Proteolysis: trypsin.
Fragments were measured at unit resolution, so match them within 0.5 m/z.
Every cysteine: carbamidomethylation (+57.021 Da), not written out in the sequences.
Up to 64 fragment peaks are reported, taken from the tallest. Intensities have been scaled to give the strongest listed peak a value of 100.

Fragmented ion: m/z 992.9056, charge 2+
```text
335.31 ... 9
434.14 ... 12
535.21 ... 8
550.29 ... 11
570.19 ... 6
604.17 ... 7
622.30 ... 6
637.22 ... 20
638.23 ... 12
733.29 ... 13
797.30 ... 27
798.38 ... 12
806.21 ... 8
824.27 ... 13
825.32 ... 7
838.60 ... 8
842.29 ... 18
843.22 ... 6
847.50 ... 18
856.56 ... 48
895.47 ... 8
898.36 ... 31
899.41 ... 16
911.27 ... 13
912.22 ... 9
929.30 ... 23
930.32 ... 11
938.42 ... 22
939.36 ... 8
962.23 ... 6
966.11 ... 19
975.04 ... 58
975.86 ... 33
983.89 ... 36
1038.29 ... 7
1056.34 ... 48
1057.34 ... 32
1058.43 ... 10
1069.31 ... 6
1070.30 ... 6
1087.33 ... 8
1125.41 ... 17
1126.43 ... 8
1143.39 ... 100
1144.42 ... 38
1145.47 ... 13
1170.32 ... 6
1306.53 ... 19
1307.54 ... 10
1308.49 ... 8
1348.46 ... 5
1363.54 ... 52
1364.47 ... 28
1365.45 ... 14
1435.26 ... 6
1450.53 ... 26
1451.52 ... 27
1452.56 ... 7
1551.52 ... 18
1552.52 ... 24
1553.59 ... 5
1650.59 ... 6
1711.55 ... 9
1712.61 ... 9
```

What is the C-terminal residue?
Lysine [K].

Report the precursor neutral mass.
1983.797 Da, from (m/z − 1.00728) × 2.

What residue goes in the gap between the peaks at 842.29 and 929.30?
The separation is 87.01, consistent with serine (S) at residue mass 87.03.

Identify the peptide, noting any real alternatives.
CLCTSGYSGTTCSSQTSK (confident)

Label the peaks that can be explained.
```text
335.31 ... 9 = y3
434.14 ... 12 = b3
535.21 ... 8 = b4
550.29 ... 11 = y5
570.19 ... 6 = n/a
604.17 ... 7 = b5-18
622.30 ... 6 = b5
637.22 ... 20 = y6
638.23 ... 12 = n/a
733.29 ... 13 = n/a
797.30 ... 27 = y7
798.38 ... 12 = y7 iso1
806.21 ... 8 = n/a
824.27 ... 13 = b7-18
825.32 ... 7 = b7-18 iso1
838.60 ... 8 = n/a
842.29 ... 18 = b7
843.22 ... 6 = b7 iso1
847.50 ... 18 = y16-18^2
856.56 ... 48 = y16^2
895.47 ... 8 = n/a
898.36 ... 31 = y8
899.41 ... 16 = y8 iso1
911.27 ... 13 = b8-18
912.22 ... 9 = b8-18 iso1
929.30 ... 23 = b8
930.32 ... 11 = b8 iso1
938.42 ... 22 = n/a
939.36 ... 8 = n/a
962.23 ... 6 = n/a
966.11 ... 19 = n/a
975.04 ... 58 = n/a
975.86 ... 33 = n/a
983.89 ... 36 = parent-18^2
1038.29 ... 7 = y10-18
1056.34 ... 48 = y10
1057.34 ... 32 = y10 iso1
1058.43 ... 10 = n/a
1069.31 ... 6 = b10-18
1070.30 ... 6 = b10-17
1087.33 ... 8 = b10
1125.41 ... 17 = y11-18
1126.43 ... 8 = n/a
1143.39 ... 100 = y11
1144.42 ... 38 = y11 iso1
1145.47 ... 13 = n/a
1170.32 ... 6 = b11-18
1306.53 ... 19 = y12
1307.54 ... 10 = y12 iso1
1308.49 ... 8 = n/a
1348.46 ... 5 = b12
1363.54 ... 52 = y13
1364.47 ... 28 = y13 iso1
1365.45 ... 14 = n/a
1435.26 ... 6 = n/a
1450.53 ... 26 = y14
1451.52 ... 27 = y14 iso1
1452.56 ... 7 = n/a
1551.52 ... 18 = y15
1552.52 ... 24 = n/a
1553.59 ... 5 = n/a
1650.59 ... 6 = b15
1711.55 ... 9 = y16
1712.61 ... 9 = y16 iso1
```

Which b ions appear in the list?
b3, b4, b5, b7, b8, b10, b12 and b15.

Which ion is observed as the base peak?
The ion observed at m/z 1143.39 is y11. It represents the last 11 residues (SGTTCSSQTSK), charge 1+.

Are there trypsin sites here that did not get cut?
No.

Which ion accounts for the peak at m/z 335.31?
The signal at m/z 335.31 corresponds to y3, namely the last 3 residues (TSK), charge 1+.